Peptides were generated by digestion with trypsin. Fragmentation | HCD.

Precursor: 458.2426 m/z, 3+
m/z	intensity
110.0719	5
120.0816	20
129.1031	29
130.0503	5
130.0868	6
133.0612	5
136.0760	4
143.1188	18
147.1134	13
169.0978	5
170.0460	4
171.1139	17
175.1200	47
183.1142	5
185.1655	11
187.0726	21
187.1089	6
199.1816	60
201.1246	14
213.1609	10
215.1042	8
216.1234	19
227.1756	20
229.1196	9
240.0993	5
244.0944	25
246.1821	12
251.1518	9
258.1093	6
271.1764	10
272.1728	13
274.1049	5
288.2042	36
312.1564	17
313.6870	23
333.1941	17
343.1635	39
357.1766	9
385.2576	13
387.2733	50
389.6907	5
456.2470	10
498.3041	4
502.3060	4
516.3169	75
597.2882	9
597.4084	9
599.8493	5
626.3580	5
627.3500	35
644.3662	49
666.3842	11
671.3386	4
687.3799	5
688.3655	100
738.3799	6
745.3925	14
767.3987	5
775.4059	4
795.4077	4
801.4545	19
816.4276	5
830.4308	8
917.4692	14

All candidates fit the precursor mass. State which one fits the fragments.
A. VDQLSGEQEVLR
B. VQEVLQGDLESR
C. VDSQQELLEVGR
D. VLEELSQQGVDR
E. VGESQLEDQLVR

Answer: A (VDQLSGEQEVLR). b and y ions matched: 9 for A, 4 for B, 2 for C, 2 for D and 2 for E.

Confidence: almost certain, 99%
Fragment ions:
175.1200  y1
187.1089  a2
215.1042  b2
271.1764  y2-NH3
274.1049  int. SGE
288.2042  y2
313.6870  y5-H2O 2+
343.1635  b3
357.1766  int. DQL
387.2733  y3
456.2470  b4
498.3041  y4-H2O
516.3169  y4
626.3580  y5-H2O
627.3500  y5-NH3
830.4308  y7
917.4692  y8